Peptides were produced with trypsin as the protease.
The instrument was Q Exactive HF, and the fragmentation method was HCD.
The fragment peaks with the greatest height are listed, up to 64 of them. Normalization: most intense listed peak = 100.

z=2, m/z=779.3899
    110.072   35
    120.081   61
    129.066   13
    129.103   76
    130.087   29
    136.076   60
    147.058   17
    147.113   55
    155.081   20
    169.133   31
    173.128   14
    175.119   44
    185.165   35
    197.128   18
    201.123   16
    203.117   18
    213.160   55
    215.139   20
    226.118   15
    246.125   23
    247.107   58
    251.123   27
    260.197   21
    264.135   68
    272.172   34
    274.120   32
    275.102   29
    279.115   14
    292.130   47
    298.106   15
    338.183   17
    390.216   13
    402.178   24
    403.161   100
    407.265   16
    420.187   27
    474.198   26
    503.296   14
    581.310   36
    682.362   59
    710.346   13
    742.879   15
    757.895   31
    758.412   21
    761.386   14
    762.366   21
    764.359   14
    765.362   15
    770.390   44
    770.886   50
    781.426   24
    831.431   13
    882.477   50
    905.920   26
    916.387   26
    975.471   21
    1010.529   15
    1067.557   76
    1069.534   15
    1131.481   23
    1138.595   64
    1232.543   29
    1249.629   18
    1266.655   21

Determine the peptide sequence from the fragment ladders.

Precursor m/z 779.3899, charge 2+, neutral mass 1556.765 Da.

y ions, from the C-terminus, starting at water plus a proton (19.018):
y1 147.113: +128.095 = K
y2 260.197: +113.084 = L/I
y3 407.265: +147.068 = F
y? 581.310: +174.045 = tentatively S + S
y? 682.362: +101.052 = T
y? 781.426: +99.064 = V
y? 882.477: +101.051 = T
y? 1010.529: +128.052 = Q
y? 1067.557: +57.028 = G
y? 1138.595: +71.038 = A
y? 1266.655: +128.060 = Q
MH+ exceeds the last y ion by 291.12, corresponding to a gap, perhaps Q + Y

b series (read from the N-terminus; start 1.007, a proton):
b2 292.130: +291.123 = a gap, perhaps Q + Y
b3 420.187: +128.057 = Q

The steps fix <291.123>QAGQTVT<174.045>FLK, where a mass stands for residues that they leave open. I and L are not distinguished.

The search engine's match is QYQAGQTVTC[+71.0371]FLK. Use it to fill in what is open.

- QY: calculated 291.122, observed 291.123
- C[+71.0371]: calculated 174.046, observed 174.045
Peptide mass: 1556.766 Da (calculated).

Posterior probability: 90%
Identified fragments: 403.161 is b3-NH3 | 129.103 is y1-H2O | 1067.557 is y9 | 264.135 is a2 | 1138.595 is y10 | 120.081 is immonium F | 136.076 is immonium Y | 682.362 is y5 | 147.113 is y1 | 882.477 is y7 | 770.886 is prec-NH3++ | 292.130 is b2 | 770.390 is prec-H2O++ | 581.310 is y4 | 274.120 is b2-H2O | 275.102 is b2-NH3 | 130.087 is y1-NH3 | 420.187 is b3 | 474.198 is b4-NH3 | 402.178 is b3-H2O | 781.426 is y6 | 260.197 is y2 | 1266.655 is y11 | 1249.629 is y11-NH3 | 407.265 is y3 | 201.123 is internal TV | 1010.529 is y8 | 173.128 is internal TV-CO | 129.066 is internal AG